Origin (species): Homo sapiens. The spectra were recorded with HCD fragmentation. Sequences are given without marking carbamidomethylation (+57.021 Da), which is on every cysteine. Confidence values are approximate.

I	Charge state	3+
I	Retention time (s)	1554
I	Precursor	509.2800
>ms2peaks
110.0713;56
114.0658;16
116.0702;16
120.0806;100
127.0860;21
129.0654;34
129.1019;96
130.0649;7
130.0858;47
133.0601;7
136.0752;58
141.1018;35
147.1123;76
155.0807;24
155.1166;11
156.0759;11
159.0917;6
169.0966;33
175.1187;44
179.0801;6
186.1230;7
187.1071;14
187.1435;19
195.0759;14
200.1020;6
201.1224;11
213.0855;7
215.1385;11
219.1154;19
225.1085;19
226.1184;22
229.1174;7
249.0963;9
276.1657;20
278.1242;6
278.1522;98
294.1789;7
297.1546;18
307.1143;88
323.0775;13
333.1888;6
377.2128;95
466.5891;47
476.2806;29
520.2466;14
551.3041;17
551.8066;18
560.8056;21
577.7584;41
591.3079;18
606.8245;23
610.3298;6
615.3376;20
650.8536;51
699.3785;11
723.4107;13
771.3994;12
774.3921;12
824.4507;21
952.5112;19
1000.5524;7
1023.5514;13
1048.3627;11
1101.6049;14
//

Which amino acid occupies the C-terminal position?
Lysine [K].

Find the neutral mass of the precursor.
The calculation (m/z − 1.00728) × 3 returns 1524.818 Da.

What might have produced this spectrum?
* AGPAQTLIRPQDMK (confidence 90%)

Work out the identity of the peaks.
147.1123  y1 +K
278.1522  y2 +M
774.3921  y6
1000.5524  y8 +LI
1101.6049  y9 +T
551.3041  y9 2+
615.3376  y10 2+ +Q
650.8536  y11 2+ +A
699.3785  y12 2+ +P
466.5891  y12 3+
129.0654  b2 +AG
226.1184  b3 +P
297.1546  b4 +A
129.1019  y1-H2O
130.0858  y1-NH3
606.8245  y10-NH3 2+
551.8066  y9 2+ M+1